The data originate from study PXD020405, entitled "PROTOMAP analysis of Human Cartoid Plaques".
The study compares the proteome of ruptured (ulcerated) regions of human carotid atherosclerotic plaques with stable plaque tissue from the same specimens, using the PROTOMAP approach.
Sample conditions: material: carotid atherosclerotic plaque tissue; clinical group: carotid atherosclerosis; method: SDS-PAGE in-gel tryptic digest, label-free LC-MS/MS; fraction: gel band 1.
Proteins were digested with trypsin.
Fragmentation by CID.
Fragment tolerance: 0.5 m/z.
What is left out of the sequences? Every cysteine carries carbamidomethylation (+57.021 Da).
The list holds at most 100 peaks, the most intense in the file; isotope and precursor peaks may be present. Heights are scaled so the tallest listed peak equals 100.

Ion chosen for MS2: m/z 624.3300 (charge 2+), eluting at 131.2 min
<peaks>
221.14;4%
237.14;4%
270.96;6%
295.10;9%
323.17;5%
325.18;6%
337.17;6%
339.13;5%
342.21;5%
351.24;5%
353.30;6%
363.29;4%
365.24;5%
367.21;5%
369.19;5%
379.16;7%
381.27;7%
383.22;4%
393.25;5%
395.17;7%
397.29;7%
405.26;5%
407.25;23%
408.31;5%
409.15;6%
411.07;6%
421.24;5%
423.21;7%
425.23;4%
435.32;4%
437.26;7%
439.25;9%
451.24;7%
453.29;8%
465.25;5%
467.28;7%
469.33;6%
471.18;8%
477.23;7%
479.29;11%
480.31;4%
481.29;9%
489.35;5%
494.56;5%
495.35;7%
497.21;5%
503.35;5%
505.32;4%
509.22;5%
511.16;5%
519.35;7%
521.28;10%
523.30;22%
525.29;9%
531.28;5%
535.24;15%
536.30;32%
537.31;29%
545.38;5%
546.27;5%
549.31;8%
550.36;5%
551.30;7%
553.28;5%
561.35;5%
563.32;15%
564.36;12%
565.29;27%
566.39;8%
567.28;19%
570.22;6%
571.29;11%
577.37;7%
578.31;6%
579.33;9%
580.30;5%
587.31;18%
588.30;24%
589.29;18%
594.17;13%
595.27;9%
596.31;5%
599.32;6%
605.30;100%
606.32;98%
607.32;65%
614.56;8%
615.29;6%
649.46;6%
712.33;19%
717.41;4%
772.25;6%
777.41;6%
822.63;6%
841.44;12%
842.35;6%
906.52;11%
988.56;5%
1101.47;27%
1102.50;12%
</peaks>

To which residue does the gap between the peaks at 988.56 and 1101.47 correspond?
The two peaks differ by 112.91; this matches leucine or isoleucine (L/I), residue mass 113.08.

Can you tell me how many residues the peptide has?
A total of 10 residues.

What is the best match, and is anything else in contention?
[Formyl]-ELAEQLEFIK
Assignment confidence: highly likely, 85%

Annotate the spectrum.
536.30 → y4+
1101.47 → b9+
407.25 → y3+
712.33 → b6+
841.44 → b7+
1102.50 → b9+ iso1
906.52 → y7+
571.29 → a5+
453.29 → b4-H2O+
471.18 → b4+
777.41 → y6+
599.32 → b5+
649.46 → y5+
842.35 → b7+ iso1
408.31 → y3+ iso1
988.56 → b8+
342.21 → b3+

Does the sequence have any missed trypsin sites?
Zero.

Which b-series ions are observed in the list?
b3, b4, b5, b6, b7, b8 and b9.

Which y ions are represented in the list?
y3, y4, y5, y6 and y7.

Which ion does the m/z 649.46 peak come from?
Ion y5+ is the peak at m/z 649.46: the last 5 residues (LEFIK), charge 1+.